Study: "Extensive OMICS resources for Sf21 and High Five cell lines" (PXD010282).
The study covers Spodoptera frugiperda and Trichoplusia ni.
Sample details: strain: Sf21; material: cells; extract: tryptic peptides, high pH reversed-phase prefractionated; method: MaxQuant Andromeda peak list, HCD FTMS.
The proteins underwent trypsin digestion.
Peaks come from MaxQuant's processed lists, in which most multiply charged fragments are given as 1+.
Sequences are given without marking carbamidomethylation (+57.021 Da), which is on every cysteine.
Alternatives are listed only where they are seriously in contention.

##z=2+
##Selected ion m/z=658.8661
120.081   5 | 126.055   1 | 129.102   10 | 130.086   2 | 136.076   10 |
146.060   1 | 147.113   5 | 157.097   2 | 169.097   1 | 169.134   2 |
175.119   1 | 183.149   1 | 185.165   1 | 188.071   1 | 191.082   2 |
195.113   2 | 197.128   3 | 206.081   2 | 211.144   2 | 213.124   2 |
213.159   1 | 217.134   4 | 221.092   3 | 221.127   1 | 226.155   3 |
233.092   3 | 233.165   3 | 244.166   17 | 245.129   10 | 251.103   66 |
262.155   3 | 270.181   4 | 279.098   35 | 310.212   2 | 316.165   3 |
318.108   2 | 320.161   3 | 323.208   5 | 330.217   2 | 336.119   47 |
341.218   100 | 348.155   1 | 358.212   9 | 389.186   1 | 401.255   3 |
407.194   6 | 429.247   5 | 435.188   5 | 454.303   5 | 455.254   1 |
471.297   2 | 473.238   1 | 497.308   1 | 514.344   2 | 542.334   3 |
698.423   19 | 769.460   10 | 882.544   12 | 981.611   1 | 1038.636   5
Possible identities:
1) DYGVLAPFLPPK, 99%
Mods: none
Molecular formula: C65H97N13O16
Cleavages seen: 9 of 11
Stretches of unproven order: D1-Y2, P7-F8
Marked peaks:
- 120.081: F immonium
- 129.102: y1-18
- 130.086: y1-17
- 136.076: Y immonium
- 147.113: y1
- 157.097: int. GV
- 169.097: int. AP
- 183.149: int. LP-28
- 185.165: int. VL-28
- 195.113: int. PP
- 211.144: int. LP
- 213.159: int. VL
- 217.134: int. PF-28
- 221.092: int. YG
- 226.155: y2-18
- 244.166: y2
- 245.129: int. PF
- 251.103: a2
- 270.181: int. GVL
- 279.098: b2
- 316.165: int. APF
- 318.108: b3-18
- 320.161: int. YGV
- 323.208: y3-18
- 336.119: b3
- 341.218: y3
- 358.212: int. PFL
- 407.194: a4
- 429.247: int. LAPF
- 435.188: b4
- 454.303: y4
- 698.423: y6
- 769.460: y7
- 882.544: y8
- 981.611: y9
- 1038.636: y10